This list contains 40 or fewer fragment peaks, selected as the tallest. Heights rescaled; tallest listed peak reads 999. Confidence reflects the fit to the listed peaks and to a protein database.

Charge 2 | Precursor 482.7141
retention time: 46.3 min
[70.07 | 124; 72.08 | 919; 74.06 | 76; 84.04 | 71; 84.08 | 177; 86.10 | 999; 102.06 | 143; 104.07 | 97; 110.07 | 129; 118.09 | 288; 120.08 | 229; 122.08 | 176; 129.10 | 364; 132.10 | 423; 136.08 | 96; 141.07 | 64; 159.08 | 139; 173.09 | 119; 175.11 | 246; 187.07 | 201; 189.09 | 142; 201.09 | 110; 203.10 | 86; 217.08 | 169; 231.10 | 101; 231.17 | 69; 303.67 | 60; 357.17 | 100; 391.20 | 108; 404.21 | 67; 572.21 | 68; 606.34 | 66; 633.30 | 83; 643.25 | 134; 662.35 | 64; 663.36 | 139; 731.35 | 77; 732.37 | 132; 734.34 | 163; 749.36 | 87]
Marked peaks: imm V 72.08, imm E-H2O 84.04, imm E 102.06, imm H 110.07, y1 118.09, imm F 120.08, y2 175.11, a2 189.09, b2 217.08, b5 572.21, b6 643.25
Leading candidate: SEHM(+15.99)AAFGV (high, 95%); or DTPEEAFGV (very low, 5%)
The evidence is split between these peptides.
PTMs: oxidation on M4 | Molecular formula: C41H61N11O14S | Monoisotopic mass: 963.4120 Da | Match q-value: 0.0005 | Species: Homo sapiens | Order taken from the database: S1-E2, H3-A5

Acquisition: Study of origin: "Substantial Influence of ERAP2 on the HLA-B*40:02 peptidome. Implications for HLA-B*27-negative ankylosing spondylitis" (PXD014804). Organism(s): Homo sapiens. Experimental condition: strain: HMy2.C1R transfected with HLA-B*40:02; material: B lymphoblastoid cells; extract: HLA class I-bound peptides (W6/32 immunoaffinity, acid elution). Enzyme: none (no digestion step). MS2 spectra: HCD, acquired on Q Exactive.